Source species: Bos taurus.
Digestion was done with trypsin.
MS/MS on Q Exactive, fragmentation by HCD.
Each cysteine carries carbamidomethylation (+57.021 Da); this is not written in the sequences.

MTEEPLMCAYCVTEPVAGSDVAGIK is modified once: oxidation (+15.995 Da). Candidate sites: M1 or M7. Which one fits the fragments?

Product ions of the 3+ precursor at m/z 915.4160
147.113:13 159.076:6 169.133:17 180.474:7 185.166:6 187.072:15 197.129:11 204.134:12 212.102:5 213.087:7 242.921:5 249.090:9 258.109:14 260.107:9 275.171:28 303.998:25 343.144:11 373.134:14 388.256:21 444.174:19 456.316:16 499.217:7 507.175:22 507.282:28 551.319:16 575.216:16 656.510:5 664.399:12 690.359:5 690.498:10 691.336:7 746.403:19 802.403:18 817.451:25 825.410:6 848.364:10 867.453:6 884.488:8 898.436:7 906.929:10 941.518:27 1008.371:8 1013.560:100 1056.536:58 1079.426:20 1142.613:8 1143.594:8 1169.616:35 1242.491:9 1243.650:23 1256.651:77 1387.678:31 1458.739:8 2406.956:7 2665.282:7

The site that agrees with b(2) at 249.090 and b(4) at 507.175 is M1 and not M7. M[Oxidation]TEEPLMCAYCVTEPVAGSDVAGIK, modified at M1.

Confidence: almost certain
Identified fragments: 147.113 y(1); 249.090 b(2); 388.256 y(4); 507.175 b(4); 507.282 y(11)++; 746.403 y(8); 817.451 y(9); 848.364 b(7); 1008.371 b(8); 1013.560 y(11); 1079.426 b(9); 1142.613 y(12); 1242.491 b(10); 1243.650 y(13)
Further peaks fit a co-eluting peptide: GEADAMSLDGGYLYIAGK (2+), giving 187.072 b(2); 204.134 y(2); 258.109 b(3); 275.171 y(3); 373.134 b(4); 444.174 b(5); 551.319 y(5); 575.216 b(6); 664.399 y(6); 884.488 y(8); 1056.536 y(10); 1169.616 y(11); 1256.651 y(12); 1458.739 y(14)